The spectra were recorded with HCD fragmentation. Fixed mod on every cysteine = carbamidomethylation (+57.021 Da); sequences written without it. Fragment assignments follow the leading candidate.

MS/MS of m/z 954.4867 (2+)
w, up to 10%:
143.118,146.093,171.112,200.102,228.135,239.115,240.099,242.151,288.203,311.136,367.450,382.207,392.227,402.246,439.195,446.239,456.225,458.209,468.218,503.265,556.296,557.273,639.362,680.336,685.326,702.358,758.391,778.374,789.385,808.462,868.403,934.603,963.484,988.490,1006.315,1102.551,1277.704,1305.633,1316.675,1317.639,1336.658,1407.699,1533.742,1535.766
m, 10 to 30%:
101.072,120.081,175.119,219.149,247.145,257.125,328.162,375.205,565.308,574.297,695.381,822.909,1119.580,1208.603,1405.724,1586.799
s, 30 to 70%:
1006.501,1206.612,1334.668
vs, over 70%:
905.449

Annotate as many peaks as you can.
101.07 → imm Q
120.08 → imm F
175.12 → y1
200.10 → int(QA)
219.15 → a2
228.14 → int(VQ)
247.15 → b2
257.13 → int(QQ)
288.20 → y2
328.16 → int(QQA)
375.21 → b3
402.25 → y3
503.27 → b4
556.30 → b5-H2O
557.27 → b5-NH3
565.31 → y4
574.30 → b5
680.34 → y5
685.33 → b6-NH3
702.36 → b6
758.39 → y13-H2O 2+
789.39 → b7
822.91 → y14-NH3 2+
905.45 → y7
988.49 → y8-H2O
1006.50 → y8
1102.55 → y9-NH3
1119.58 → y9
1206.61 → y10
1316.68 → y11-H2O
1317.64 → y11-NH3
1334.67 → y11
1405.72 → y12

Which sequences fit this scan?
FVQQAQSLTPQDYNLR (99%)

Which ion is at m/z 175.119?
Identity of m/z 175.119: y1 - the last residue (R), charge 1+.